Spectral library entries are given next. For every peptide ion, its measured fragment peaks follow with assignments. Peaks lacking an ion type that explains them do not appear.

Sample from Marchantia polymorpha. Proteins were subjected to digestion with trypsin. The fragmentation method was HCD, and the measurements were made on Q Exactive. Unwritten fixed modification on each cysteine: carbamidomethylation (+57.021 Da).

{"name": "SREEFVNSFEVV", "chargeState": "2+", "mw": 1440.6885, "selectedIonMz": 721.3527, "x": [102.055, 118.087, 120.081, 201.124, 202.083, 207.114, 217.155, 229.119, 235.109, 249.125, 277.118, 364.150, 406.161, 466.217, 475.224, 502.226, 649.297, 748.362, 862.407, 931.434, 949.440, 1096.516, 1225.553], "RelativeIntensity": [32, 14, 100, 15, 10, 11, 40, 9, 10, 6, 20, 10, 5, 17, 13, 9, 11, 26, 24, 15, 23, 14, 60], "assignment": ["imm(E)", "y1", "imm(F)", "int(EV-CO)", "int(NS)", "int(SF-CO)", "y2", "int(EV)", "int(SF)", "int(EF-CO)", "int(EF)", "int(SFE)", "int(EEF)", "b8-H2O++", "b8++", "b4", "b5", "b6", "b7", "b8-H2O", "b8", "b9", "b10"]}
Certainty: 99%

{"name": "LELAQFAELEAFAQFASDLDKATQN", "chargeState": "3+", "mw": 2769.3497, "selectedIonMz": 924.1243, "x": [101.071, 102.055, 120.081, 133.061, 173.093, 185.129, 191.119, 200.103, 200.140, 215.140, 219.113, 230.114, 243.108, 243.134, 244.093, 261.121, 313.188, 314.172, 347.172, 356.218, 555.312, 561.301, 676.327, 773.416, 902.457, 904.437, 991.459, 1062.490, 1144.572, 1192.554, 1215.621], "RelativeIntensity": [18, 6, 100, 29, 17, 10, 8, 16, 10, 15, 22, 11, 19, 33, 17, 16, 9, 9, 12, 12, 10, 12, 12, 11, 13, 16, 22, 22, 9, 8, 14], "assignment": ["imm(Q)", "imm(E)", "imm(F)", "y1", "int(AT)", "int(LA)", "int(FA-CO)", "int(AQ)", "int(KA)", "a2", "int(FA)", "int(TQ)", "y2-H2O", "b2", "y2-NH3", "y2", "int(LAQ)", "int(ELA)", "int(AQF)", "b3", "b5", "y5", "y6", "b7", "b8", "y8", "y9", "y10", "b10", "y11-NH3", "b11"]}
Certainty: 99%

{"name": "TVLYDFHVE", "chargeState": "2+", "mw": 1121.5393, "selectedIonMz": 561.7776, "x": [102.055, 110.072, 120.081, 136.076, 173.129, 185.165, 201.124, 209.140, 213.160, 237.135, 249.160, 257.140, 277.156, 285.135, 314.207, 384.189, 392.181, 499.230, 531.257, 646.284, 809.344, 922.431], "RelativeIntensity": [2, 10, 9, 6, 100, 3, 37, 2, 2, 5, 5, 1, 1, 7, 3, 14, 3, 2, 7, 6, 8, 13], "assignment": ["imm(E)", "imm(H)", "imm(F)", "imm(Y)", "a2", "int(VL-CO)", "b2", "int(HV-CO)", "int(VL)", "int(HV)", "int(LY-CO)", "int(FH-CO)", "int(LY)", "int(FH)", "b3", "y3", "int(LYD)", "int(DFHV)", "y4", "y5", "y6", "y7"]}
Certainty: 99%